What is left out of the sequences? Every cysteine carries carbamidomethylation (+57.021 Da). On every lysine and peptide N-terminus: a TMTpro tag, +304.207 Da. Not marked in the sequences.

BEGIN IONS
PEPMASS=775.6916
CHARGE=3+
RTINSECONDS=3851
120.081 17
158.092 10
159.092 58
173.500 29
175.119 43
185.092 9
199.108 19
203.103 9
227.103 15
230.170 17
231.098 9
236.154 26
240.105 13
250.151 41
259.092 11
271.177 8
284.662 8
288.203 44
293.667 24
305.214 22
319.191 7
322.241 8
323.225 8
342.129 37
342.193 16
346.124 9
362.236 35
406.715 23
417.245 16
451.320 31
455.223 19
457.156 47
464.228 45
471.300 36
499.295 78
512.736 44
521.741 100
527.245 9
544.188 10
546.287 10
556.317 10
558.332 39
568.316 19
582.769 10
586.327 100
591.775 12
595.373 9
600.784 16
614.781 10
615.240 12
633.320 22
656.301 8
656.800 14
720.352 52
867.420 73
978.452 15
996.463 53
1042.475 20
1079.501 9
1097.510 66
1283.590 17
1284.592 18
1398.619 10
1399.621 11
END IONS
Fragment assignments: 586.327 -> b3, 521.741 -> b7 2+, 499.295 -> b2, 867.420 -> y7, 1097.510 -> y9, 159.092 -> W immonium, 996.463 -> y8, 720.352 -> y6, 457.156 -> int PEDD, 464.228 -> b6 2+, 288.203 -> y2, 512.736 -> b7-H2O 2+, 175.119 -> y1, 250.151 -> b2 2+, 558.332 -> a3, 342.129 -> int PED, 471.300 -> a2, 362.236 -> b1, 293.667 -> b3 2+, 406.715 -> b5 2+, 633.320 -> y5, 305.214 -> cleaved tag, 1042.475 -> b7, 199.108 -> int PE-CO, 455.223 -> b6-H2O 2+, 568.316 -> b3-H2O, 1284.592 -> y10 M+1, 120.081 -> F immonium, 1283.590 -> y10, 417.245 -> y3, 342.193 -> b4 2+, 227.103 -> int PE, 978.452 -> y8-H2O, 259.092 -> int EE, 1399.621 -> y11 M+1, 1398.619 -> y11, 614.781 -> b8 2+, 158.092 -> y1-NH3, 546.287 -> y4, 185.092 -> int SP, 231.098 -> int TE, 1079.501 -> y9-H2O, 203.103 -> int TE-CO, 346.124 -> int SEE, 271.177 -> y2-NH3, 656.301 -> b9-H2O 2+, 284.662 -> b3-H2O 2+
Best hit: GHSPEDDWTEFSSEEIR (confidence 99%)
Chemical formula: C94[13C]7H146N24[15N]2O37
Monoisotopic mass: 2324.0518 Da
Error: +0.5 ppm
Bond coverage: 16 of 16
Taxon: Rattus norvegicus
Precursor neutral mass: 2324.053 Da
Residues whose order the peaks leave open: none

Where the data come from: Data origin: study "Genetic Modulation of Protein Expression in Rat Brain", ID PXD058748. Biological source: Rattus norvegicus. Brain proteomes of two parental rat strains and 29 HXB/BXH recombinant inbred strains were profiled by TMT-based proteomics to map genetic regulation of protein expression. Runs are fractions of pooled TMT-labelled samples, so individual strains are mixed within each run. Experimental condition: material: whole brain. Protein digestion was performed with trypsin. Fragmentation by HCD; spectra measured on Orbitrap Fusion.